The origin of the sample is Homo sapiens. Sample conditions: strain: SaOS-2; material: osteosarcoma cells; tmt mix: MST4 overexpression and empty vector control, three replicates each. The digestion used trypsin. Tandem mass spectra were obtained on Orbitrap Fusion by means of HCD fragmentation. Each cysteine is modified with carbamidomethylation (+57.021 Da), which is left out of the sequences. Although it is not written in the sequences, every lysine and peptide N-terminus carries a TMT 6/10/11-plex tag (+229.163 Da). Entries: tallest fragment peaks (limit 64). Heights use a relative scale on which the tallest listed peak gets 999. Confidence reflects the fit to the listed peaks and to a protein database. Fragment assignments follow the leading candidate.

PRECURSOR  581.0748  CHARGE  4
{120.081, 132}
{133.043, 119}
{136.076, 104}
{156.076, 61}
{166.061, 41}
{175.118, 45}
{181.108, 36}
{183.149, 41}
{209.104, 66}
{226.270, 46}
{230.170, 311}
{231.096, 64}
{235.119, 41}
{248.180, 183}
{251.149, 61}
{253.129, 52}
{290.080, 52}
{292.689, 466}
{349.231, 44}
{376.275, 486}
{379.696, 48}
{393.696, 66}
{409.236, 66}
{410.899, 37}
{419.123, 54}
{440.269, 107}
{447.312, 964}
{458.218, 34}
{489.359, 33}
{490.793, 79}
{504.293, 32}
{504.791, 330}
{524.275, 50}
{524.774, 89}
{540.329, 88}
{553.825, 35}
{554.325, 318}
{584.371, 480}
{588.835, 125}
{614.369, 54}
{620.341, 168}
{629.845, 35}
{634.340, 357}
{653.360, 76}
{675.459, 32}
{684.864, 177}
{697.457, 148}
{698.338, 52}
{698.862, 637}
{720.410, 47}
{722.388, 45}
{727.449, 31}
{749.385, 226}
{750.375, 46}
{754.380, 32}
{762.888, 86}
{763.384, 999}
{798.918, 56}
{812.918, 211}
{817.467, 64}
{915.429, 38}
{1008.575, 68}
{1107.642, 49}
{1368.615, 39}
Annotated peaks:
m/z 376.28: y1
m/z 447.31: y2
m/z 584.37: y3
m/z 292.69: y3 2+
m/z 697.46: y4
m/z 349.23: y4 2+
m/z 440.27: b3 2+
m/z 1008.58: b4
m/z 504.79: b4 2+
m/z 1107.64: b5
m/z 554.33: b5 2+
m/z 634.34: b6 2+
m/z 698.86: b7 2+
m/z 763.38: b8 2+
m/z 812.92: b9 2+
m/z 754.38: b8-H2O 2+
m/z 181.11: int(HA-CO)
m/z 209.10: int(HA)
m/z 251.15: int(LH)
m/z 290.08: int(CE)
m/z 419.12: int(CEE)
m/z 133.04: immonium C(cam)
m/z 136.08: immonium Y
m/z 230.17: intact tag
Top candidate: KYEEVCEEVLHAK
Assignment confidence: 0.99
Mods: only the fixed ones
Chemical formula: C95[13C]12H172N21[15N]3O30S
Calculated monoisotopic mass: 2320.2706 Da
Precursor mass error: -0.2 ppm
Explained intensity: 70%
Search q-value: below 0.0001
Source protein: Uveal autoantigen with coiled-coil domains and ankyrin repeats (UACA, Q9BZF9)
Location: 1253-1265
Species: Homo sapiens
Measured neutral mass: 2320.270 Da
Order not fixed by the main ion series: K1-E3